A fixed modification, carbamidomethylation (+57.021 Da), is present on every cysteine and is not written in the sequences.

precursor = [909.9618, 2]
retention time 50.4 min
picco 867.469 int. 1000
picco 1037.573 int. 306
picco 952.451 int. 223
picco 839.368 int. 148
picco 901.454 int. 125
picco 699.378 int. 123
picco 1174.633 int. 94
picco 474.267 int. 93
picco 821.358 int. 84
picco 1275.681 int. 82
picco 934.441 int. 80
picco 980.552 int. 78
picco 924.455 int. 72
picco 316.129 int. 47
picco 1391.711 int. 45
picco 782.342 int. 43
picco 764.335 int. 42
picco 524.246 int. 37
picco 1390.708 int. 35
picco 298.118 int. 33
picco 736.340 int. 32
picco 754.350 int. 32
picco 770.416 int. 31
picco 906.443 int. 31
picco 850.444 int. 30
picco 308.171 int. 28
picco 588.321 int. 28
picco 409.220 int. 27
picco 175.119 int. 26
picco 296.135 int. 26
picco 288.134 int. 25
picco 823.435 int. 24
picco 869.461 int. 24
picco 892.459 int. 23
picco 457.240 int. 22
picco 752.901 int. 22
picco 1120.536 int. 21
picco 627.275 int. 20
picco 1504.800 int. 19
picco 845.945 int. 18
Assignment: EWLDTHGIPAPQPTTR
Conf.: secure
Theoretical neutral mass: 1817.9060 Da
Precursor error: +1.6 ppm
Matched intensity: 92%
Protein match: MSC1 protein (SMACR_07332, A0A8S8ZCX6)
Protein positions: 194-209
Organism: Sordaria macrospora
Precursor neutral mass: 1817.909 Da
Order not shown by the fragments: E1-W2, P11-Q12, P13-T15
Assigned peaks:
picco 867.469 int. 1000 [y8]
picco 1037.573 int. 306 [y10]
picco 952.451 int. 223 [b8]
picco 839.368 int. 148 [b7]
picco 901.454 int. 125 [precursor-NH3(2+)]
picco 699.378 int. 123 [y6]
picco 1174.633 int. 94 [y11]
picco 474.267 int. 93 [y4]
picco 821.358 int. 84 [b7-H2O]
picco 1275.681 int. 82 [y12]
picco 934.441 int. 80 [b8-H2O]
picco 980.552 int. 78 [y9]
picco 924.455 int. 72 [a8]
picco 316.129 int. 47 [b2]
picco 1391.711 int. 45 [y13 isotope]
picco 782.342 int. 43 [b6]
picco 764.335 int. 42 [b6-H2O]
picco 524.246 int. 37 [unknown]
picco 1390.708 int. 35 [y13]
picco 298.118 int. 33 [b2-H2O]
picco 736.340 int. 32 [unknown]
picco 754.350 int. 32 [a6]
picco 770.416 int. 31 [y7]
picco 906.443 int. 31 [unknown]
picco 850.444 int. 30 [y8-NH3]
picco 308.171 int. 28 [int. HGI]
picco 588.321 int. 28 [unknown]
picco 409.220 int. 27 [int. THGI]
picco 175.119 int. 26 [y1]
picco 296.135 int. 26 [int. THG]
picco 288.134 int. 25 [a2]
picco 823.435 int. 24 [unknown]
picco 869.461 int. 24 [unknown]
picco 892.459 int. 23 [unknown]
picco 457.240 int. 22 [y4-NH3]
picco 752.901 int. 22 [unknown]
picco 1120.536 int. 21 [b10]
picco 627.275 int. 20 [b5-H2O]
picco 1504.800 int. 19 [unknown]
picco 845.945 int. 18 [unknown]

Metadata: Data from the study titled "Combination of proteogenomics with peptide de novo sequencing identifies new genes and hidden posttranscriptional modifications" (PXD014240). The sample originates from Sordaria macrospora. Sample details: strain: R19027 (wild type); genotype: wild type; genome: PRJNA391581; material: mycelium; time: 7 days; medium: BMM liquid medium; method: trypsin digestion, pH 8. Digested with trypsin.